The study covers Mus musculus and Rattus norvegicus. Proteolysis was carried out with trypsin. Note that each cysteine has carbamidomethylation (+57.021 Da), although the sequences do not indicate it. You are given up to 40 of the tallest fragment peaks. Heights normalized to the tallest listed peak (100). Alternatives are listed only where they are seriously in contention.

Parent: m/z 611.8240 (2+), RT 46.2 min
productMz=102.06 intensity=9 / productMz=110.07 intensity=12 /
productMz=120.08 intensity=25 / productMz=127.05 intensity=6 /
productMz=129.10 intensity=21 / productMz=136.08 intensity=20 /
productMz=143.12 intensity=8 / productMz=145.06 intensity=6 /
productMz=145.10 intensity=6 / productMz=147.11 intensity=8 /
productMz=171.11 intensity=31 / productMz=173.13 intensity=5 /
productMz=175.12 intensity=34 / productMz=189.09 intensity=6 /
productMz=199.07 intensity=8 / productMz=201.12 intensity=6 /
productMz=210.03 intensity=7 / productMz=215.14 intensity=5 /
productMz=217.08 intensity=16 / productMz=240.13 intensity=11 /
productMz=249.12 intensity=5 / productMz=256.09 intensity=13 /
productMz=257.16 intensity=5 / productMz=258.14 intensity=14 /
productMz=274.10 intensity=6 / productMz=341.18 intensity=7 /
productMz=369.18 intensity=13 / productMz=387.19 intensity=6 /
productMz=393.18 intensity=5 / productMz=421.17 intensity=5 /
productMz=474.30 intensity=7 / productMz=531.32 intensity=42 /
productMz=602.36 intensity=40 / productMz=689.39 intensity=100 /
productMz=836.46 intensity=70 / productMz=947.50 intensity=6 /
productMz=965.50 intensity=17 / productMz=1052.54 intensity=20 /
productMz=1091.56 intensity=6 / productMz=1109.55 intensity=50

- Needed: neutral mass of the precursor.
  1221.633 Da. Working: subtract the proton mass 1.00728 from the m/z, then multiply by 2.

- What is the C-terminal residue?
  R, arginine.

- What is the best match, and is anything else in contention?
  {"IGSEFSAGSIVR": "99%"}

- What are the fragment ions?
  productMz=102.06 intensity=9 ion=imm E / productMz=110.07 intensity=12 ion=unassigned /
productMz=120.08 intensity=25 ion=imm F / productMz=127.05 intensity=6 ion=int GS-H2O /
productMz=129.10 intensity=21 ion=unassigned / productMz=136.08 intensity=20 ion=unassigned /
productMz=143.12 intensity=8 ion=a2 / productMz=145.06 intensity=6 ion=int GS /
productMz=145.10 intensity=6 ion=unassigned / productMz=147.11 intensity=8 ion=unassigned /
productMz=171.11 intensity=31 ion=b2 / productMz=173.13 intensity=5 ion=int SI-CO /
productMz=175.12 intensity=34 ion=y1 / productMz=189.09 intensity=6 ion=int SE-CO /
productMz=199.07 intensity=8 ion=int SE-H2O / productMz=201.12 intensity=6 ion=int SI /
productMz=210.03 intensity=7 ion=unassigned / productMz=215.14 intensity=5 ion=unassigned /
productMz=217.08 intensity=16 ion=int SE / productMz=240.13 intensity=11 ion=b3-H2O /
productMz=249.12 intensity=5 ion=unassigned / productMz=256.09 intensity=13 ion=int GSE-H2O /
productMz=257.16 intensity=5 ion=y2-NH3 / productMz=258.14 intensity=14 ion=b3 /
productMz=274.10 intensity=6 ion=int GSE / productMz=341.18 intensity=7 ion=unassigned /
productMz=369.18 intensity=13 ion=b4-H2O / productMz=387.19 intensity=6 ion=b4 /
productMz=393.18 intensity=5 ion=unassigned / productMz=421.17 intensity=5 ion=int GSEF /
productMz=474.30 intensity=7 ion=y4 / productMz=531.32 intensity=42 ion=y5 /
productMz=602.36 intensity=40 ion=y6 / productMz=689.39 intensity=100 ion=y7 /
productMz=836.46 intensity=70 ion=y8 / productMz=947.50 intensity=6 ion=y9-H2O /
productMz=965.50 intensity=17 ion=y9 / productMz=1052.54 intensity=20 ion=y10 /
productMz=1091.56 intensity=6 ion=y11-H2O / productMz=1109.55 intensity=50 ion=y11

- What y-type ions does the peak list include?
  y1, y4, y5, y6, y7, y8, y9, y10 and y11.

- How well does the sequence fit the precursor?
  By calculation the m/z is 611.8250, which means an error of -1.6 ppm.

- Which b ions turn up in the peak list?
  b2, b3 and b4.

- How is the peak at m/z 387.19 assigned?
  The ion observed at m/z 387.19 is b4. It represents the first 4 residues (IGSE), charge 1+.